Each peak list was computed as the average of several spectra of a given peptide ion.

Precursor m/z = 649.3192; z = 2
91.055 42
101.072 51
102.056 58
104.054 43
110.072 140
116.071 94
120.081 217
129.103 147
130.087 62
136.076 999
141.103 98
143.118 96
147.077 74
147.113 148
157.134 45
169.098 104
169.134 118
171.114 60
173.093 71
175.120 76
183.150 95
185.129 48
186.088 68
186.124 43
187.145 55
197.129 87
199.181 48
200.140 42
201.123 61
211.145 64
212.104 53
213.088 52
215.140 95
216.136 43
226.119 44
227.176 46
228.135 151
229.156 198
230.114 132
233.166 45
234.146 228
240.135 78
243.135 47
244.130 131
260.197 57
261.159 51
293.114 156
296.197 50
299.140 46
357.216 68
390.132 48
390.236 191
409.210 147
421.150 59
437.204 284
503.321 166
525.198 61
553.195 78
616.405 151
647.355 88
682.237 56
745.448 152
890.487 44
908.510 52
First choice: Q[-17.0265]DYYEILGVSK [99%]
PTMs: cyclisation to pyroglutamate on Q1; Calculated monoisotopic mass: 1296.6238 Da; Explained intensity: 43%; Cleavages seen: 7 of 10; Species: Escherichia coli
Peaks accounted for: 147.113 (y1); 234.146 (y2); 390.236 (y4); 503.321 (y5); 616.405 (y6); 745.448 (y7); 908.510 (y8); 390.132 (b3); 553.195 (b4); 682.237 (b5); 129.103 (y1-H2O); 130.087 (y1-NH3); 216.136 (y2-H2O); 525.198 (a4); 226.119 (internal-GVS-H2O); 244.130 (internal-GVS); 357.216 (internal-LGVS); 102.056 (imm E); 136.076 (imm Y)

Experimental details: Sample: Escherichia coli. Frag. method: HCD.